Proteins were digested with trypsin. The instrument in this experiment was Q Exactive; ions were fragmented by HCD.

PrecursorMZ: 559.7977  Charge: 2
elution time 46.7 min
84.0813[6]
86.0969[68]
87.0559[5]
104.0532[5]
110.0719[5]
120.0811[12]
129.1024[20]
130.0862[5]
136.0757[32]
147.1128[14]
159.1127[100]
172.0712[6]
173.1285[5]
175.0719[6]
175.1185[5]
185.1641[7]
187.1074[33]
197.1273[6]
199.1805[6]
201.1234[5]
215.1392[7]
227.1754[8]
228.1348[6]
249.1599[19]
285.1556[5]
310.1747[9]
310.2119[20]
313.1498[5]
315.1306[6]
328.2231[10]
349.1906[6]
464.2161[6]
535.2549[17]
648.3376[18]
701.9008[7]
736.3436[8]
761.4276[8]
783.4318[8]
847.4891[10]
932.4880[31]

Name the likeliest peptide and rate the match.
SVGNLIADAMK
How sure: confident
Other possibilities: none

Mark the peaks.
147.1128 (y1), 349.1906 (y3), 464.2161 (y4), 535.2549 (y5), 648.3376 (y6), 761.4276 (y7), 932.4880 (y9), 187.1074 (b2), 129.1024 (y1-H2O), 130.0862 (y1-NH3), 159.1127 (a2), 172.0712 (internal GN), 199.1805 (internal LI-CO), 227.1754 (internal LI), 228.1348 (internal NL), 285.1556 (internal GNL), 84.0813 (immonium K-NH3), 86.0969 (immonium L/I), 87.0559 (immonium N), 104.0532 (immonium M)

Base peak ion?
The ion observed at m/z 159.1127 is a2. It represents the first 2 residues (SV), charge 1+, minus CO.

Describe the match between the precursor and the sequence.
Calculation gives m/z 559.7973, hence an error of +0.6 ppm.

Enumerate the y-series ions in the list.
y1, y3, y4, y5, y6, y7 and y9.

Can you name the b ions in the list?
b2.